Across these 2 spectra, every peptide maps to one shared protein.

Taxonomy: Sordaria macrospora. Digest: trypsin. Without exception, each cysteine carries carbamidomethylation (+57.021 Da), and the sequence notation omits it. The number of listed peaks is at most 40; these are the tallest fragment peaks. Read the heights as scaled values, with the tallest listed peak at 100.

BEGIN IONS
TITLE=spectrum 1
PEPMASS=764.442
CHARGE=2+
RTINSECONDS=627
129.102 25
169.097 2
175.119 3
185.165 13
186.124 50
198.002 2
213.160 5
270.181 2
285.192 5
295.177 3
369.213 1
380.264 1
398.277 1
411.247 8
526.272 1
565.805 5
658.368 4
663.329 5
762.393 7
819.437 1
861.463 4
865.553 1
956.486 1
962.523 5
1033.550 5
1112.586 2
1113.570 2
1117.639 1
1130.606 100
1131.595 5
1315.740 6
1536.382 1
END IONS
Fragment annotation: y1 = 175.119, y3 = 411.247, y4 = 526.272, y5 = 663.329, y6 = 762.393, y7 = 861.463, y8 = 962.523, y9 = 1033.550, y10 = 1130.606, y10^2+ = 565.805, y12 = 1315.740, y12^2+ = 658.368, b2 = 213.160, b3 = 270.181, b4 = 398.277, b9 = 865.553, b11 = 1117.639, y10-18 = 1112.586, y10-17 = 1113.570, b4-18 = 380.264, a2 = 185.165, int. PA = 169.097, int. GK = 186.124, int. VGK = 285.192, int. PATV = 369.213
Best hit: LVGKPATVVHDVHR
Confidence in the match: high

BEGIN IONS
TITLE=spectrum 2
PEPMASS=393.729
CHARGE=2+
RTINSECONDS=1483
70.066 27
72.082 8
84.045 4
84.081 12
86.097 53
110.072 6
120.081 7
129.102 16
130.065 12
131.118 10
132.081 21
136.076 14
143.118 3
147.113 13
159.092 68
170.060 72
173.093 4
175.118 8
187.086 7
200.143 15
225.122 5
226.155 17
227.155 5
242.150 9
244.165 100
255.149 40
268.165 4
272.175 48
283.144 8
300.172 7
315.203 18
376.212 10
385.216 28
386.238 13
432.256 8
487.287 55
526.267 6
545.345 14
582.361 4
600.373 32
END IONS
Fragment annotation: y1 = 147.113, y2 = 244.165, y3 = 315.203, y4 = 386.238, y5 = 487.287, y6 = 600.373, b2 = 300.172, y1-18 = 129.102, y2-18 = 226.155, y6-18 = 582.361, a2 = 272.175, precursor-17^2+ = 385.216, int. TA = 173.093, immonium P = 70.066, immonium K-17 = 84.081, immonium L/I = 86.097, immonium W = 159.092
Best hit: WLTAAPK
Confidence in the match: high

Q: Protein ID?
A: DUF1750-domain-containing protein (SMACR_02833, A0A8S9A2K1).

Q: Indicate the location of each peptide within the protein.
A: WLTAAPK (39-45), LVGKPATVVHDVHR (450-463).

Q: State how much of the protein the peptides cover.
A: Sequence coverage: 21/717 residues, 3%.